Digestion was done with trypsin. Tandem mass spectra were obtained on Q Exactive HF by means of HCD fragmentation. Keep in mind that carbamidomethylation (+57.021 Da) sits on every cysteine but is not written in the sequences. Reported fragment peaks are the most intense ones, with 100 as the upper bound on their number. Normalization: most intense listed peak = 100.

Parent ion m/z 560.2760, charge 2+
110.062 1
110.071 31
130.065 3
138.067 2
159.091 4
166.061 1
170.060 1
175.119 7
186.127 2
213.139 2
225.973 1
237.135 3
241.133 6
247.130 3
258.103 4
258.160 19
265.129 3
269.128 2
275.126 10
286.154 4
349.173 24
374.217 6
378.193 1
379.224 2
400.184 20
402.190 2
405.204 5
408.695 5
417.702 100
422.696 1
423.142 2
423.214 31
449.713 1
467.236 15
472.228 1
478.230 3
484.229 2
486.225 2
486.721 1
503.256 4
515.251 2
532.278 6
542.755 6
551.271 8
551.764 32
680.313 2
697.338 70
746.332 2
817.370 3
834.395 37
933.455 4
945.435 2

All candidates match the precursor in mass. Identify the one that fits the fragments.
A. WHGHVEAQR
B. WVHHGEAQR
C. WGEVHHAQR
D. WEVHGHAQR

B fits best. Count the b and y ions that match: 8 for A, 14 for B, 8 for C and 7 for D.

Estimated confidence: 0.99
Annotation: y1 = 175.119; y3 = 374.217; y4 = 503.256; y6 = 697.338; y6++ = 349.173; y7 = 834.395; y7++ = 417.702; y8 = 933.455; y8++ = 467.236; b2 = 286.154; b3 = 423.214; b6 = 746.332; b7 = 817.370; b8 = 945.435; y4-NH3 = 486.225; y6-NH3 = 680.313; y7-H2O++ = 408.695; b3-H2O = 405.204; b7-H2O++ = 400.184; a2 = 258.160; precursor-H2O++ = 551.271; precursor-NH3++ = 551.764; internal VH = 237.135; internal HH-CO = 247.130; internal HH = 275.126; immonium H = 110.071; immonium W = 159.091